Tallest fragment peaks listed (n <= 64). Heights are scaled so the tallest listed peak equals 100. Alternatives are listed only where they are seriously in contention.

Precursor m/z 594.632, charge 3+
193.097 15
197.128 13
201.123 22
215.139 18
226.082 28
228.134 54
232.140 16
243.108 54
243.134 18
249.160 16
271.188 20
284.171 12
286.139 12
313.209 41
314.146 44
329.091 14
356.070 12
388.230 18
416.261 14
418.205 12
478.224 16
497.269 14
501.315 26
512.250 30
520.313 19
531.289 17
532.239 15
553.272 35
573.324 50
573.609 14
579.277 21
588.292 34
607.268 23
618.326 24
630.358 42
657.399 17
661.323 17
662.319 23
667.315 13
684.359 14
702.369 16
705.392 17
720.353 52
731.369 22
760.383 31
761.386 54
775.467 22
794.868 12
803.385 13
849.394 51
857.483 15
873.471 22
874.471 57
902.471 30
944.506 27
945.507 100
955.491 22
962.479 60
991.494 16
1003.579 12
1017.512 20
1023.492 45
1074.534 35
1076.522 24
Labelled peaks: 553.272 y5+, 955.491 b9-H2O+, 497.269 b5+, 667.315 y6+, 284.171 y2+
ID: APTNIIYEAAANPGDHK, probability 90%
Theoretical neutral mass: 1780.8744 Da
Species: Chaetomium thermophilum
Measured neutral mass: 1780.874 Da
Stretches of unproven order: A1-I5, I6-A11, P13-D15, H16-K17

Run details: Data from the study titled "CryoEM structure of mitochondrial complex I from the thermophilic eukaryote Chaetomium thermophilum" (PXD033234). The sample was sourced from Thermochaetoides thermophila. Conditions of this sample: material: purified mitochondrial complex I. Digested with trypsin. Precursors were fragmented using HCD; instrument: Orbitrap Fusion Lumos.